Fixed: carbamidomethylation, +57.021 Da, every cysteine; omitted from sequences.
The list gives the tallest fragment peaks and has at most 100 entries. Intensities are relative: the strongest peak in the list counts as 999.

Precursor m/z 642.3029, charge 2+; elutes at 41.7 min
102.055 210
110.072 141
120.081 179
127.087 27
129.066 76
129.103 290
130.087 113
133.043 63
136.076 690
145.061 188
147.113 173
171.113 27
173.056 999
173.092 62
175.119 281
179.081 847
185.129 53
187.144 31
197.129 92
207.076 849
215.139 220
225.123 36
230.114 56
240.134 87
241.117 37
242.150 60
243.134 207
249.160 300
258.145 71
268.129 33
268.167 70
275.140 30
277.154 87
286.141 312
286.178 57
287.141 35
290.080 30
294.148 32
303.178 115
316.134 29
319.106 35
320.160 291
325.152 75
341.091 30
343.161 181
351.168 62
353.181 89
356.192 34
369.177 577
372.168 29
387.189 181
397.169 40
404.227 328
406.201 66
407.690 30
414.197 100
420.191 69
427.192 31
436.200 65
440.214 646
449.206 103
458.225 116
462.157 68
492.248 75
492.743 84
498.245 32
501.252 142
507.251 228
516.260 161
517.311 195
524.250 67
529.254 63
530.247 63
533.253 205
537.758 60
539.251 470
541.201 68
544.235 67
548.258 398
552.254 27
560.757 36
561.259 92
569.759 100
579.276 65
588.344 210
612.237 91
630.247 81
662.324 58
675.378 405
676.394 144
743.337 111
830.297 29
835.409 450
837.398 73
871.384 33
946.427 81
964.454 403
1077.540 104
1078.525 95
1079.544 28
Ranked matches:
- [Carbamyl]-YLECSALTQR: 90%
Formula: C53H86N16O19S | Theoretical neutral mass: 1282.5976 Da | Error: -4.9 ppm | Matched intensity: 36% | Bond coverage: 9 of 9 | Precursor neutral mass: 1282.591 Da | Order not fixed by the main ion series: none
Peaks accounted for: [(207.076, "b1"), (179.081, "a1"), (136.076, "Imm-Y"), (835.409, "y7"), (675.378, "y6"), (964.454, "y8"), (404.227, "y3"), (320.160, "b2"), (175.119, "y1"), (588.344, "y5"), (102.055, "Imm-E"), (517.311, "y4"), (303.178, "y2"), (1077.540, "y9"), (449.206, "b3"), (268.167, "internal-ALT-H2O"), (133.043, "Imm-C(cam)"), (286.178, "internal-ALT"), (319.106, "internal-CSA")]

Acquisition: This one is from Homo sapiens. The sample: material: lung tissue; clinical group: adjacent non-tumor lung; method: label-free LC-MS/MS, Q Exactive, basic reversed-phase fractionation; fraction: bRPLC fraction 02. Enzyme used for proteolysis: trypsin. The spectra were recorded with HCD fragmentation.